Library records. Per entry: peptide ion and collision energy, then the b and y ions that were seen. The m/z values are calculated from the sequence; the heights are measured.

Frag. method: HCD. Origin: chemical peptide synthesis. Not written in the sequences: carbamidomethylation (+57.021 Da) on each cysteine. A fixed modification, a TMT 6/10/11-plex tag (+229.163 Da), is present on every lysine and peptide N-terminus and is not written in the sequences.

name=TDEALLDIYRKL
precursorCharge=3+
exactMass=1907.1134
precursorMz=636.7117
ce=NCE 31
331.218:3 [b1]
404.766:3 [y4^2]
446.245:10 [b2]
461.308:100 [y5^2]
489.360:6 [y2]
518.821:3 [y6^2]
575.287:3 [b3]
646.325:5 [b4]
667.424:5 [y9^2]
710.388:1 [b10^2]
731.945:7 [y10^2]
759.409:5 [b5]
789.459:2 [y11^2]
872.493:1 [b6]
987.520:17 [b7]
//

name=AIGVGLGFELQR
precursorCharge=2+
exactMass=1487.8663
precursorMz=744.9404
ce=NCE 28
175.119:53 [y1]
301.207:100 [b1]
303.178:8 [y2]
414.291:75 [b2]
416.262:49 [y3]
471.313:29 [b3]
545.304:4 [y4]
570.381:47 [b4]
594.840:2 [y11^2]
627.403:15 [b5]
692.373:4 [y5]
740.487:20 [b6]
749.394:14 [y6]
797.508:14 [b7]
862.478:5 [y7]
919.500:22 [y8]
944.577:6 [b8]
1018.568:6 [y9]
1073.619:19 [b9]
1075.589:27 [y10]
1186.703:6 [b10]
1188.674:14 [y11]
1314.762:6 [b11]
//

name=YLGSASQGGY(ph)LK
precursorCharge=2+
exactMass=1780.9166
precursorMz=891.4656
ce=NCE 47
376.276:43 [y1]
393.234:100 [b1]
489.360:16 [y2]
506.318:25 [b2]
563.339:26 [b3]
650.371:26 [b4]
721.408:11 [b5]
789.411:3 [y4]
808.440:6 [b6]
846.432:4 [y5]
936.499:4 [b7]
993.520:3 [b8]
1050.542:3 [b9]
//

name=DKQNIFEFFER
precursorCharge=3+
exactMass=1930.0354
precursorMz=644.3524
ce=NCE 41
175.119:79 [y1]
226.119:4 [y3^2]
304.162:8 [y2]
345.197:34 [b1]
351.731:11 [b2^2]
415.760:20 [b3^2]
451.230:9 [y3]
472.782:100 [b4^2]
529.324:51 [b5^2]
598.298:38 [y4]
602.858:41 [b6^2]
667.379:77 [b7^2]
702.455:1 [b2]
727.341:13 [y5]
740.914:14 [b8^2]
793.930:18 [y10^2]
814.448:2 [b9^2]
830.514:3 [b3]
874.409:31 [y6]
944.557:12 [b4]
987.493:11 [y7]
1057.641:3 [b5]
1101.536:12 [y8]
1204.709:1 [b6]
1229.595:7 [y9]
1333.752:2 [b7]
//

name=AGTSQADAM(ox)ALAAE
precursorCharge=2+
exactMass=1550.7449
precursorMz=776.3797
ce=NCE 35
148.060:39 [y1]
219.098:26 [y2]
301.207:10 [b1]
358.229:3 [b2]
459.276:26 [b3]
546.308:32 [b4]
674.367:71 [b5]
745.404:52 [b6]
860.431:94 [b7]
931.468:100 [b8]
1078.504:19 [b9]
1149.541:29 [b10]
1262.625:3 [b11]
//

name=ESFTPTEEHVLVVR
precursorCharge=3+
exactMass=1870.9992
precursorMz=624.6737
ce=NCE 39
175.119:59 [y1]
274.187:16 [y2]
359.213:25 [b1]
361.737:35 [y6^2]
373.256:26 [y3]
426.259:4 [y7^2]
446.245:53 [b2]
486.340:100 [y4]
490.780:2 [y8^2]
541.304:4 [y9^2]
585.408:83 [y5]
589.830:9 [y10^2]
593.313:74 [b3]
644.306:15 [b9^2]
693.841:4 [b10^2]
694.361:99 [b4]
722.467:41 [y6]
750.383:2 [b11^2]
849.451:1 [b13^2]
851.510:19 [y7]
892.461:9 [b6]
980.552:15 [y8]
1021.504:13 [b7]
1081.600:12 [y9]
1150.547:22 [b8]
1178.653:15 [y10]
1279.700:1 [y11]
//

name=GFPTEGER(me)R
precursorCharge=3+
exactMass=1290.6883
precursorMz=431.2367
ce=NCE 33
173.121:55 [y2^2]
175.119:31 [y1]
266.154:61 [y4^2]
287.192:10 [b1]
330.675:6 [y5^2]
345.236:5 [y2]
381.199:3 [y6^2]
429.725:22 [y7^2]
434.260:100 [b2]
503.259:5 [y8^2]
531.300:6 [y4]
559.296:13 [b8^2]
632.361:16 [b4]
660.342:5 [y5]
761.390:13 [y6]
818.425:4 [b6]
858.443:3 [y7]
947.467:9 [b7]
//

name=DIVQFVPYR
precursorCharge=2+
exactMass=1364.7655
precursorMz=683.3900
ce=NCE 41
175.119:41 [y1]
345.197:62 [b1]
435.235:30 [y3]
458.281:47 [b2]
534.303:7 [y4]
557.350:49 [b3]
681.372:11 [y5]
685.408:100 [b4]
809.430:11 [y6]
832.477:54 [b5]
908.499:23 [y7]
931.545:17 [b6]
1021.583:46 [y8]
//